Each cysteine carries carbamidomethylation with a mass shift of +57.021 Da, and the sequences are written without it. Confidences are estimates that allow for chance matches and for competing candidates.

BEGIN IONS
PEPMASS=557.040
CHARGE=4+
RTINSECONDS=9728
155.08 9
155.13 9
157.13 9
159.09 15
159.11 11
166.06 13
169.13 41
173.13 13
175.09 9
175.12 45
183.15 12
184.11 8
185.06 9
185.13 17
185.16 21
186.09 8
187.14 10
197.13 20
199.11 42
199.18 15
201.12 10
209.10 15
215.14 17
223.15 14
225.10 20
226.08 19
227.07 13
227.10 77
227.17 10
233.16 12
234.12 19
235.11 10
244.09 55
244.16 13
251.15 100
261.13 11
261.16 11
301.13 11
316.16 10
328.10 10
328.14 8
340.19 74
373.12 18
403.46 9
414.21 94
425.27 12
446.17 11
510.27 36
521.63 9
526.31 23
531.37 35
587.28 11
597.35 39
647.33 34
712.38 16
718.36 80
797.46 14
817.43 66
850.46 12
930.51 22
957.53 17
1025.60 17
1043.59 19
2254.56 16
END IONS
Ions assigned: y(1) 175.12, y(4) 510.27, y(5) 647.33, y(6) 718.36, y(7) 817.43, y(8) 930.51, y(9) 1043.59, b(2) 251.15, b(3) 414.21, b(6) 712.38, y(9)-H2O 1025.60, a(2) 223.15, int. PEL 340.19
Interpretation: IHYIGQN(deam)EPELLVAHAYTR
Conf.: 85%
Not ruled out: IHYIGQ(deam)NEPELLVAHAYTR (5%)
Localization is not certain.
Modifications: deamidation on N7 | Formula: C101H153N27O30 | Share of listed intensity explained: 42% | Protein match: Heme oxygenase 2 (HMOX2, P30519) | Residues: 138-156 | Protein's organism: Homo sapiens | Residues the ladder does not order: I1-H2, I4-Q6, N7-E10, A16-T18

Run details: The sample is from Homo sapiens. Sample details: method: SILAC spike-in standard, Q Exactive LC-MS/MS. The protease here was trypsin. Fragmentation by HCD.